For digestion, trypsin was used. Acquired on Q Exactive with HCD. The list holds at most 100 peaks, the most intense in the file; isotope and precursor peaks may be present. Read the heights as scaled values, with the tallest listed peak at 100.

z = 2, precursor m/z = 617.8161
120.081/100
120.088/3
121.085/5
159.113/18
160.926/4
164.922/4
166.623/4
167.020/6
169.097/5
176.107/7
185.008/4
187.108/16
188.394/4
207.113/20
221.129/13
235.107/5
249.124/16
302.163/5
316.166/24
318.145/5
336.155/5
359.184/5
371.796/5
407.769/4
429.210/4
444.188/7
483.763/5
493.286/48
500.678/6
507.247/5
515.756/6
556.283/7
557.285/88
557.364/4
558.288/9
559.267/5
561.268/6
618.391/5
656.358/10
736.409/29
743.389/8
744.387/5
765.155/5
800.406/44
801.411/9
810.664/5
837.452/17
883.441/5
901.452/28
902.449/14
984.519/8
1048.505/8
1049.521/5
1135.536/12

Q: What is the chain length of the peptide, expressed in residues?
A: 12 amino acid residues.

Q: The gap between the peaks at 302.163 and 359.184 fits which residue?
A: For a gap of 57.021, the match is glycine (G), with residue mass 57.021.

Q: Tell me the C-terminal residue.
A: K (lysine).

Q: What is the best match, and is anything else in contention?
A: VSFTGSVPTGM[Oxidation]K[Label:13C(6)15N(2)]
Probability: 99%
Alternative assignments: none

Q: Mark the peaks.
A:
120.081,F immonium
121.085,F immonium 13C
159.113,a(2)
169.097,b(2)-H2O
187.108,b(2)
207.113,internal-SF-CO
221.129,internal-FT-CO
235.107,internal-SF
249.124,internal-FT
302.163,y(2)
316.166,b(3)-H2O
318.145,internal-SFT-H2O
336.155,internal-SFT
359.184,y(3)
493.286,y(5)-CH4SO
515.756,y(10)-H2O++
557.285,y(5)
558.288,y(5) 13C
559.267,y(11)-H2O++
561.268,b(6)-H2O
656.358,y(6)
736.409,y(8)-CH4SO
743.389,y(7)
744.387,y(7) 13C
800.406,y(8)
801.411,y(8) 13C
837.452,y(9)-CH4SO
883.441,y(9)-H2O
901.452,y(9)
902.449,y(9) 13C
984.519,y(10)-CH4SO

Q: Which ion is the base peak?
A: m/z 120.081 is labelled F immonium, which refers to the immonium ion of phenylalanine.

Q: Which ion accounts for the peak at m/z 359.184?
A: m/z 359.184 is due to y(3), that is, the last 3 residues (GMK), charge 1+.

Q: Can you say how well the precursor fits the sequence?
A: The m/z should be 617.8150 in theory, so the error is +1.8 ppm.

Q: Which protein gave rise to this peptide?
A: 4-trimethylaminobutyraldehyde dehydrogenase (ALDH9A1, P49189), residues 228 to 239.